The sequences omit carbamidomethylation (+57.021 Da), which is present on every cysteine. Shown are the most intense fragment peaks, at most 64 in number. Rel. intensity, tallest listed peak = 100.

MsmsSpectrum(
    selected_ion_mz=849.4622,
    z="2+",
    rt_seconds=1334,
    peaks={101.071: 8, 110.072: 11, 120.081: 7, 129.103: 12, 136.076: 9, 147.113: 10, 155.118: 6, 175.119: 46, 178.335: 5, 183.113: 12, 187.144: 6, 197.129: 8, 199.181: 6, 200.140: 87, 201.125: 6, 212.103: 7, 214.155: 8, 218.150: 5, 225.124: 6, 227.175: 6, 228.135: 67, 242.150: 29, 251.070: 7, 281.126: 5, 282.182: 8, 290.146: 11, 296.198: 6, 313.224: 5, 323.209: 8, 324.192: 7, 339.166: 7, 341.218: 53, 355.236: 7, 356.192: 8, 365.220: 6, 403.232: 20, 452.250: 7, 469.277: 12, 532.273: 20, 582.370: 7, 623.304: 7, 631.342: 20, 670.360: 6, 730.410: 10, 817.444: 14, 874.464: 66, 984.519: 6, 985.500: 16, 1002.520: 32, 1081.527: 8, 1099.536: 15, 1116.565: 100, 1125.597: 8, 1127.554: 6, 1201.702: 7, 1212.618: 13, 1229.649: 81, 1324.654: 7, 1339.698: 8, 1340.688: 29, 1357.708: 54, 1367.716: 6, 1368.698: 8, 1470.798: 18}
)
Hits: {"NLLQLNQGSVVELDR": "confident, 99%"}
Mods: none
Chemical formula: C72H124N22O25
Bond coverage: 13 of 14
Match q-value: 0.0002
Source protein: Flagellar motor switch protein FliN (VC_2125, Q9KQ76)
Residues: 79-93
Species: Vibrio cholerae
Residues the ladder does not order: N1-L2
Peak annotations:
| m/z | ion |
|---|---|
| 101.071 | Imm-Q |
| 175.119 | y1 |
| 199.181 | int LL-28 |
| 200.140 | a2 |
| 214.155 | int LQ-28 |
| 227.175 | int LL |
| 228.135 | b2 |
| 242.150 | int LQ |
| 290.146 | y2 |
| 313.224 | a3 |
| 323.209 | b3-18 |
| 324.192 | b3-17 |
| 341.218 | b3 |
| 355.236 | int LLQ |
| 356.192 | int QLN |
| 403.232 | y3 |
| 452.250 | b4-17 |
| 469.277 | b4 |
| 532.273 | y4 |
| 631.342 | y5 |
| 730.410 | y6 |
| 817.444 | y7 |
| 874.464 | y8 |
| 984.519 | y9-18 |
| 985.500 | y9-17 |
| 1002.520 | y9 |
| 1099.536 | y10-17 |
| 1116.565 | y10 |
| 1212.618 | y11-17 |
| 1229.649 | y11 |
| 1339.698 | y12-18 |
| 1340.688 | y12-17 |
| 1357.708 | y12 |
| 1470.798 | y13 |

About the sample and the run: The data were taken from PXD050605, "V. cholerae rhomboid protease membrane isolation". The sample analysed here came from Vibrio cholerae O1 biovar El Tor str. N16961. Cells lysed by French Press, membranes pelleted by ultracentrifugation, SDS-PAGE gel cut into 10 bands, in-gel trypsin digestion, nanoLC-MS/MS on Orbitrap Fusion Lumos, data-dependent acquisition. Recorded for this sample: strain: N16961; material: membrane fraction; fraction: gel band 10. Peptides were generated by digestion with trypsin. Mass spectrometer: Orbitrap Fusion Lumos.